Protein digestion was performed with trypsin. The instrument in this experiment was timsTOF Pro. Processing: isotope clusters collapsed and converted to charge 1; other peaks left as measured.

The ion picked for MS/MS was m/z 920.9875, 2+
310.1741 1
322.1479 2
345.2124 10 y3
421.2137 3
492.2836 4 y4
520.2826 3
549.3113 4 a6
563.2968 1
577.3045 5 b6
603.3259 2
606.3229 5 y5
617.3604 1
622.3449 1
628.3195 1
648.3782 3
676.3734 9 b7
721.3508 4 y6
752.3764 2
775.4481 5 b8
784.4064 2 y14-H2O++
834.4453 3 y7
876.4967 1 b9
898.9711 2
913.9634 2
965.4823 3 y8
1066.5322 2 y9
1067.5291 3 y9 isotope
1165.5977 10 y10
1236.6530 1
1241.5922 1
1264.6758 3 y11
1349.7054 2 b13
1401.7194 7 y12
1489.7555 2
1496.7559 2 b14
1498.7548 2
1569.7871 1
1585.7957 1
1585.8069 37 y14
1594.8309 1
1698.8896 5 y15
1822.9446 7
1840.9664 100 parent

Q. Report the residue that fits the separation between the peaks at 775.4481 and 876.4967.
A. For a gap of 101.0486, the match is threonine (T), with residue mass 101.0477.

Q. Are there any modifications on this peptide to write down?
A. Nope.

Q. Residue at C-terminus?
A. K = lysine.

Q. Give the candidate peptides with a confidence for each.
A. AALPSHVVTMLDNFPTK, probability 0.99

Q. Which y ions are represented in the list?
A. y3, y4, y5, y6, y7, y8, y9, y10, y11, y12, y14 and y15.

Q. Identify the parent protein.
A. Citrate synthase (Csl, Q80X68), residues 145 to 161.